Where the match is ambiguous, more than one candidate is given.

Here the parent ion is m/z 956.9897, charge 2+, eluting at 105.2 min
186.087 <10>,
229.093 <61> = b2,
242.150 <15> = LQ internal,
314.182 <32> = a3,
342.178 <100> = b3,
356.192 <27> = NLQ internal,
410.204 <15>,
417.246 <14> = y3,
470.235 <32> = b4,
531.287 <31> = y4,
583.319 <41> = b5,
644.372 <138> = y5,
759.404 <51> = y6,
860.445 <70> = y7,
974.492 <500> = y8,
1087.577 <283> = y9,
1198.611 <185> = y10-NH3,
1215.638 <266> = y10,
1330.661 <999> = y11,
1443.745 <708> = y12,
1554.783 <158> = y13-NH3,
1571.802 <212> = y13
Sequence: [+43.0058]-ANLQIDQINTDLNLER
Certainty: 80%

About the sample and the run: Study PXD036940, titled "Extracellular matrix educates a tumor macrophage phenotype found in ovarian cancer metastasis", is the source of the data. Sample organism: Homo sapiens. Experimental condition: clinical group: ovarian cancer metastasis; extract: ECM enrichment, urea solubilization, trypsin digest. The digest was prepared with trypsin. Which instrument? Q Exactive.